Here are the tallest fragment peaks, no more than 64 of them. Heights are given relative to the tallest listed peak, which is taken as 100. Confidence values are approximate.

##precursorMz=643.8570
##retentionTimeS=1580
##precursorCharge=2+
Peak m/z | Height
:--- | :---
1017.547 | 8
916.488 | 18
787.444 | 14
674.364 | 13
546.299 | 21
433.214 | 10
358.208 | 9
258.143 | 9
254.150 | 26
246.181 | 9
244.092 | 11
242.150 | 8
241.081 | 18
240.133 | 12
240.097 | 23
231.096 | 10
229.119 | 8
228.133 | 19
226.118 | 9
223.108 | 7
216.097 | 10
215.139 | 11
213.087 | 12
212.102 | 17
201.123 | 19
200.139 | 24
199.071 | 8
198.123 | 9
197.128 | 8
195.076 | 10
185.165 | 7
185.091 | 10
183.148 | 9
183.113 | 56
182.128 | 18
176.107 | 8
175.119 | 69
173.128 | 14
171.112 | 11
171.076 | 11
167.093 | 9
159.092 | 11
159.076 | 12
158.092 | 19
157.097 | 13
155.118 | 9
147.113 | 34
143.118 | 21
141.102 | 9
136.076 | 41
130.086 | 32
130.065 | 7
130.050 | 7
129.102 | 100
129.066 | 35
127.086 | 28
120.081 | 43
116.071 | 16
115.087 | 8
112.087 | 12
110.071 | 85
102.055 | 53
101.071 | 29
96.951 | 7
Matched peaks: [(175.119, "y(1)"), (546.299, "y(5)"), (674.364, "y(6)"), (787.444, "y(7)"), (916.488, "y(8)"), (201.123, "b(2)"), (158.092, "y(1)-NH3"), (358.208, "y(3)-NH3"), (183.113, "b(2)-H2O"), (254.150, "b(3)-H2O"), (173.128, "a(2)"), (240.133, "internal SAV-H2O"), (258.143, "internal SAV"), (101.071, "Q immonium"), (102.055, "E immonium"), (112.087, "R-NH3 immonium")]
Proposed peptide: LSAVEIQGNTVR, 0.50; alternatively LSAVELQGNTVR, 0.50
I/L variants: identical fragment masses.
Neutral mass: 1285.699 Da

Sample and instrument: Digestion was done with trypsin. The fragmentation method was HCD.